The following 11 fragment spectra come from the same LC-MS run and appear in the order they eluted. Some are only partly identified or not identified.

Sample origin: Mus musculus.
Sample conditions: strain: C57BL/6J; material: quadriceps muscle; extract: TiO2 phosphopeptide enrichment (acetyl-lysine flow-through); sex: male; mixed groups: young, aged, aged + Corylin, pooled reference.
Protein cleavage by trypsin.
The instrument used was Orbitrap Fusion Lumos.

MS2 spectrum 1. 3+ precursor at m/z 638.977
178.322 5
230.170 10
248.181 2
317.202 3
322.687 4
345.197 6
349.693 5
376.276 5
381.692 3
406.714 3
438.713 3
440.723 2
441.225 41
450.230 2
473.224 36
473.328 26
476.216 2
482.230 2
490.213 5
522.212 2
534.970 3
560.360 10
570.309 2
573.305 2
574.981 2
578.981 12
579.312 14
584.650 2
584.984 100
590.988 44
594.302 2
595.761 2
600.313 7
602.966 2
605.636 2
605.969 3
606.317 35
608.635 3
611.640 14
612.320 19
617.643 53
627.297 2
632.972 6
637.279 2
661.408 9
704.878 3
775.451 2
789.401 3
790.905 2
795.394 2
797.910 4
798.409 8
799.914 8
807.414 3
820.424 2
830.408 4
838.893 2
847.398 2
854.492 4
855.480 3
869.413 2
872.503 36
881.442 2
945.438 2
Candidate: (tmt)-N(deam)GGM(ox)RNS(ph)PNTSPK(tmt) (90%)
What each peak is:
376.276 y1
473.328 y2
560.360 y3
661.408 y4
775.451 y5
872.503 y6
345.197 b1
381.692 b5++
438.713 b6++
522.212 b7++
854.492 y6-H2O
855.480 y6-NH3
441.225 b3-H2O
945.438 b7-H3PO4
473.224 b7-H3PO4++
317.202 a1
606.317 prec-H3PO4+++
617.643 prec-CH4SO+++
632.972 prec-H2O+++
230.170 tag ion

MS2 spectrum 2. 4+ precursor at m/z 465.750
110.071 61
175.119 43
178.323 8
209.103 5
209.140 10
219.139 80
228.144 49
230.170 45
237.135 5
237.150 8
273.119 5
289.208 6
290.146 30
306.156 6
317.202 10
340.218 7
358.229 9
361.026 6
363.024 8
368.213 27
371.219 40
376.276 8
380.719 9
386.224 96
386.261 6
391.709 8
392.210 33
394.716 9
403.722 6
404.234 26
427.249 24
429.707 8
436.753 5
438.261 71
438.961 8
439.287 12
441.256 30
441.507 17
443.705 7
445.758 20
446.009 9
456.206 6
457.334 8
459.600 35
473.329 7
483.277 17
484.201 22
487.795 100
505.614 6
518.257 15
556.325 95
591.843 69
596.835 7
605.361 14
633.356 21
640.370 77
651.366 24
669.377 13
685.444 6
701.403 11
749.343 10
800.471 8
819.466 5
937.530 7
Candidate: (tmt)-SS(ph)PPAHVK(tmt)VEDR (95%)
What each peak is:
175.119 y1
290.146 y2
518.257 y4
438.261 y5++
487.795 y6++
556.325 y7++
371.219 y7+++
591.843 y8++
640.370 y9++
427.249 y9+++
459.600 y10+++
317.202 b1
484.201 b2
749.343 b5
443.705 b6++
273.119 y2-NH3
386.224 b2-H3PO4
483.277 b3-H3PO4
651.366 b5-H3PO4
394.716 b6-H3PO4++
289.208 a1
456.206 a2
441.256 prec-H3PO4++++
209.103 AH internal
209.140 HV-CO internal
237.135 HV internal
306.156 PAH internal
457.334 VK(tmt) internal
685.444 VK(tmt)VE internal
701.403 K(tmt)VED internal
110.071 immonium H
230.170 tag ion
441.507 prec-H3PO4++++ isotope

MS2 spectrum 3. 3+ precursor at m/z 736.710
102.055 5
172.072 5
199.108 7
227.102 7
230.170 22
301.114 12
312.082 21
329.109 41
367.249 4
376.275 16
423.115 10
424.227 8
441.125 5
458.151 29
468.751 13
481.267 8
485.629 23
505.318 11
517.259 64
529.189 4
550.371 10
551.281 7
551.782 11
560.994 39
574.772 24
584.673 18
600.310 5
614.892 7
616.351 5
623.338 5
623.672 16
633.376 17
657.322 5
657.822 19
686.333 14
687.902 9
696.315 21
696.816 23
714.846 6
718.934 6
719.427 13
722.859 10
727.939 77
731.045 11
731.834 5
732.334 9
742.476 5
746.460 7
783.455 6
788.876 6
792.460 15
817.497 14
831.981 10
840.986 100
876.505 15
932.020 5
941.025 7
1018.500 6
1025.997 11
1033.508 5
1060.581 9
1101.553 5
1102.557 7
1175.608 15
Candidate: (tmt)-SSSRAEAN(deam)DQDAIQEK(tmt) (98%)
What each peak is:
376.275 y1
505.318 y2
633.376 y3
746.460 y4
817.497 y5
1060.581 y7
1175.608 y8
424.227 b6++
1033.508 b8
517.259 b8++
574.772 b9++
696.315 b11++
731.834 b12++
616.351 y3-NH3
102.055 immonium E
230.170 tag ion
696.816 b11++ isotope

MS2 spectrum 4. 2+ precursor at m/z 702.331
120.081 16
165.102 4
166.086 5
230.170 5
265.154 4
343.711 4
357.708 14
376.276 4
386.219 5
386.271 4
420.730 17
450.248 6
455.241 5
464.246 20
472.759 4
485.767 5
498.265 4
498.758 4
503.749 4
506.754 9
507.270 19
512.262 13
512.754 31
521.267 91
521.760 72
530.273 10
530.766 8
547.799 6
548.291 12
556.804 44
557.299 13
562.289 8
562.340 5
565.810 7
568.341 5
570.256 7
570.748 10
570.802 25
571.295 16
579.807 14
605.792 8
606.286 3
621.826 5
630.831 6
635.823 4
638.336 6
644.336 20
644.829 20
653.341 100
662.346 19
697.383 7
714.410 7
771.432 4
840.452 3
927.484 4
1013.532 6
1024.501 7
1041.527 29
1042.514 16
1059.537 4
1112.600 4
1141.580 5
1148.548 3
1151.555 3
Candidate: (tmt)-RAGAEGS(ph)SNVF (90%) / (tmt)-RAGAEGSS(ph)NVF (5%)
What each peak is (first sequence):
166.086 y1
265.154 y2
386.271 b1
714.410 b5
357.708 b5++
771.432 b6
386.219 b6++
570.256 b9++
568.341 b4-NH3
697.383 b5-NH3
840.452 b7-H3PO4
420.730 b7-H3PO4++
927.484 b8-H3PO4
464.246 b8-H3PO4++
1041.527 b9-H3PO4
521.267 b9-H3PO4++
570.802 b10-H3PO4++
653.341 prec-H3PO4++
120.081 immonium F
230.170 tag ion

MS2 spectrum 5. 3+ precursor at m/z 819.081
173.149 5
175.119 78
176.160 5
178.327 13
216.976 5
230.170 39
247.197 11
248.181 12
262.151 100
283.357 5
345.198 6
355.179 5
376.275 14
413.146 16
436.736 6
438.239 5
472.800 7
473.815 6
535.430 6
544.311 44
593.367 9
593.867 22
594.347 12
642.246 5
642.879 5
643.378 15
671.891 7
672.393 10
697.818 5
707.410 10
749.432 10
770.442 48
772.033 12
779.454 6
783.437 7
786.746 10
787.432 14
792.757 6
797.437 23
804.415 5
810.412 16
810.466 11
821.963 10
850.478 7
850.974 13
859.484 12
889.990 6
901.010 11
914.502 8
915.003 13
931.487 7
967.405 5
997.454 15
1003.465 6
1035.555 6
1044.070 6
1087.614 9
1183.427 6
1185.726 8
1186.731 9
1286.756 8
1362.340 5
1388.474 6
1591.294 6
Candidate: (tmt)-DGNK(tmt)VDVVGATQGQAGSC(mmts)SR with an M+2 precursor (95%)
What each peak is:
175.119 y1
262.151 y2
345.198 b1
1087.614 b6
544.311 b6++
643.378 b8++
671.891 b9++
707.410 b10++
821.963 b12++
850.478 b13++
914.502 b14++
230.170 tag ion
672.393 b9++ isotope
850.974 b13++ isotope
915.003 b14++ isotope

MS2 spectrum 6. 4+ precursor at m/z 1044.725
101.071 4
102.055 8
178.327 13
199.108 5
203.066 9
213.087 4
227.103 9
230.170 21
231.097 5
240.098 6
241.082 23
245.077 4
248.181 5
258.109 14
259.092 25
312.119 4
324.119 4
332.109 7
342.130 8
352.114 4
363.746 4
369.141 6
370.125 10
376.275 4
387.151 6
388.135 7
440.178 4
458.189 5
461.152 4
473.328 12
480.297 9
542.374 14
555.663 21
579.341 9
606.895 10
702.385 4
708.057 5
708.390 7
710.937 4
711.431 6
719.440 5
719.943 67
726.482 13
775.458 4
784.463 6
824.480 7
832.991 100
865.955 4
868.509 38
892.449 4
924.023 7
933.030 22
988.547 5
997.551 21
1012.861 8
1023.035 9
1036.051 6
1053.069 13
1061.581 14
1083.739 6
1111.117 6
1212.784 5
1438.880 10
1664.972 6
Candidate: (tmt)-M(ox)S(ph)DEETEQVEEEAQEEEEVQEEEK(tmt)PRPK(tmt) with an M+2 precursor (20%) / (tmt)-M(ox)SDEET(ph)EQVEEEAQEEEEVQEEEK(tmt)PRPK(tmt) with an M+2 precursor (10%) / (tmt)-M(ox)S(ph)DEETEQVEEEAQ(deam)EEEEVQEEEK(tmt)PRPK(tmt) with an M+1 precursor (10%) / (tmt)-M(ox)S(ph)DEETEQVEEEAQEEEEVQ(deam)EEEK(tmt)PRPK(tmt) with an M+1 precursor (10%)
What each peak is (first sequence):
376.275 y1
473.328 y2
726.482 y4
363.746 y4++
1083.739 y5
542.374 y5++
1212.784 y6
606.895 y6++
101.071 immonium Q
102.055 immonium E
230.170 tag ion

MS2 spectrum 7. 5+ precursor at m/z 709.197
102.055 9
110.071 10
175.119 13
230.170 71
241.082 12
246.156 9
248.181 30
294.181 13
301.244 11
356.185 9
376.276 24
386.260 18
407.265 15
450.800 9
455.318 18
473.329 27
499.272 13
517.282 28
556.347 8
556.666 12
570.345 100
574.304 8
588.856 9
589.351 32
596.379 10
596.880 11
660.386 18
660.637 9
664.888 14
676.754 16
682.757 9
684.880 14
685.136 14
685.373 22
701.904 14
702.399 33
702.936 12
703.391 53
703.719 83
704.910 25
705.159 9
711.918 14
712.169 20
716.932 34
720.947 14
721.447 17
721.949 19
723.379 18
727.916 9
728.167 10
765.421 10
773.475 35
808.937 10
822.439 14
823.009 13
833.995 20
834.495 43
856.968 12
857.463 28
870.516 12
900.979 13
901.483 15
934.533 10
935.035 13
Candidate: (tmt)-EASPAPK(tmt)PPVLVSPS(ph)GSPQPK(tmt)PGPPQ(deam)AR (85%)
What each peak is:
175.119 y1
246.156 y2
723.379 y7
589.351 y9++
701.904 y11++
517.282 b3
685.373 b5
570.345 b7++
716.932 b10++
773.475 b11++
823.009 b12++
765.421 y13-NH3++
856.968 y15-H3PO4++
499.272 b3-H2O
294.181 PPV internal
407.265 PPVL internal
102.055 immonium E
230.170 tag ion

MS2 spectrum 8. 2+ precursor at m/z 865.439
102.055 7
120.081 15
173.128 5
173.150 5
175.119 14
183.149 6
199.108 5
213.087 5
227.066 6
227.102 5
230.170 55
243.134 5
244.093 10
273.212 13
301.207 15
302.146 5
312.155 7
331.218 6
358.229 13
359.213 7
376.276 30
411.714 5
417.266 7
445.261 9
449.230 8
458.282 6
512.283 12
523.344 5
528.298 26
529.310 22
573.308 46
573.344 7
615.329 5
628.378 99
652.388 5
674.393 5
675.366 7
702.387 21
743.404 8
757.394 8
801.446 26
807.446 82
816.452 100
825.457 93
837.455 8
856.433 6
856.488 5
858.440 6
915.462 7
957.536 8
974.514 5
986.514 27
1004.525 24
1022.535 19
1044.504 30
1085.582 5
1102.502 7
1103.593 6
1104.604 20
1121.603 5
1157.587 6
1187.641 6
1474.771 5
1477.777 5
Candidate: (tmt)-AGST(ph)FTIDVPISGR (98%)
What each peak is:
175.119 y1
529.310 y5
628.378 y6
743.404 y7
856.488 y8
957.536 y9
1104.604 y10
301.207 b1
358.229 b2
445.261 b3
1102.502 b8
302.146 y3-NH3
512.283 y5-NH3
1187.641 y11-H3PO4
528.298 b4-H3PO4
675.366 b5-H3PO4
1004.525 b8-H3PO4
1103.593 b9-H3PO4
273.212 a1
417.266 a3
816.452 prec-H3PO4++
856.433 prec-H2O++
312.155 DVP internal
120.081 immonium F
230.170 tag ion

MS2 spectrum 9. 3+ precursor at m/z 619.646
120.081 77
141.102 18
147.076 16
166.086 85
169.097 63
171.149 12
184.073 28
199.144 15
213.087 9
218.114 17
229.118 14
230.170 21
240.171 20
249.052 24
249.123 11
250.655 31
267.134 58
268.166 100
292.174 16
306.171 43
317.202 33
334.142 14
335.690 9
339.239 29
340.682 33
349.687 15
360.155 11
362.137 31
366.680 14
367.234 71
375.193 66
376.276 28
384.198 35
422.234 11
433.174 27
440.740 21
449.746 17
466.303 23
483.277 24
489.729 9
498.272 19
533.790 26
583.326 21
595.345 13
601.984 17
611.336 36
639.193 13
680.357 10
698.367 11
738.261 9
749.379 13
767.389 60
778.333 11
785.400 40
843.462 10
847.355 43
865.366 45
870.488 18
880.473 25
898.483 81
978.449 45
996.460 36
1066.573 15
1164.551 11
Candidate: (tmt)-SPS(ph)QSSLPAVVVETF (98%)
What each peak is:
166.086 y1
267.134 y2
317.202 b1
996.460 b7
1164.551 b9
249.123 y2-H2O
843.462 y8-H2O
483.277 b3-H3PO4
611.336 b4-H3PO4
698.367 b5-H3PO4
778.333 b5-H2O
785.400 b6-H3PO4
865.366 b6-H2O
898.483 b7-H3PO4
978.449 b7-H2O
1066.573 b9-H3PO4
268.166 PAV internal
367.234 PAVV internal
466.303 PAVVV internal
595.345 PAVVVE internal
120.081 immonium F
230.170 tag ion

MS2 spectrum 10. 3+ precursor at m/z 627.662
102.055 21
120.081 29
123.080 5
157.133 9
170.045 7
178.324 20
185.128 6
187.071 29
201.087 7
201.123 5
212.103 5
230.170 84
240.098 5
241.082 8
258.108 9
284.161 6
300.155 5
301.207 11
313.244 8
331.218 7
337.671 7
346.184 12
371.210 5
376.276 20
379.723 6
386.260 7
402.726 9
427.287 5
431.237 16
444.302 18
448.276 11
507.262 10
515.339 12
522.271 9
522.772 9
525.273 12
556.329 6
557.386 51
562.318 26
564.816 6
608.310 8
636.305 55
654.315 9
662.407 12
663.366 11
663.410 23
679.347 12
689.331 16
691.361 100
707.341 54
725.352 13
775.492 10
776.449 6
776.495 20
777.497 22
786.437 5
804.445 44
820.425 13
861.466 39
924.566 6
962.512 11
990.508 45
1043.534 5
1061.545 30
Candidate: unassigned

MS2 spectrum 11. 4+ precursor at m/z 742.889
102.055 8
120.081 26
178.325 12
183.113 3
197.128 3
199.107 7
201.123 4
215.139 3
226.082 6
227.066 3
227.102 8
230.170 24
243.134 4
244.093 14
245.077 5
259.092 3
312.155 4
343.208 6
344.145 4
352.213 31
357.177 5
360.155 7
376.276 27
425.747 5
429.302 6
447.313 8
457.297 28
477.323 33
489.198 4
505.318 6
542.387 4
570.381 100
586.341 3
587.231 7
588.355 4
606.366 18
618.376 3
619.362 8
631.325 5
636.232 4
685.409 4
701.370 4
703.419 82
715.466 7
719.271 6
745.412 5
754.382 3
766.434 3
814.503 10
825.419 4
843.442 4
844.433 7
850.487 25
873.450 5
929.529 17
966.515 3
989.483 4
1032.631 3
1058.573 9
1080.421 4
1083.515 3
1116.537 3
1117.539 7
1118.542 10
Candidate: (tmt)-NIIPFDQ(deam)M(ox)TIDDLNEIFPETK(tmt) (65%) / (tmt)-NIIPFDQM(ox)TIDDLNEIFPETK(tmt) with an M+1 precursor (30%)
What each peak is (first sequence):
376.276 y1
477.323 y2
606.366 y3
703.419 y4
352.213 y4++
850.487 y5
425.747 y5++
457.297 b2
570.381 b3
814.503 b5
929.529 b6
1058.573 b7
588.355 y3-H2O
685.409 y4-H2O
343.208 y4-H2O++
429.302 a2
542.387 a3
197.128 TI-H2O internal
199.107 PE-CO internal
215.139 TI internal
226.082 NE-H2O internal
227.102 PE internal
243.134 EI internal
244.093 NE internal
245.077 DQ(deam) internal
344.145 IDD internal
357.177 LNE internal
360.155 PFD internal
489.198 PFDQ(deam) internal
636.232 PFDQ(deam)M(ox) internal
102.055 immonium E
120.081 immonium F
230.170 tag ion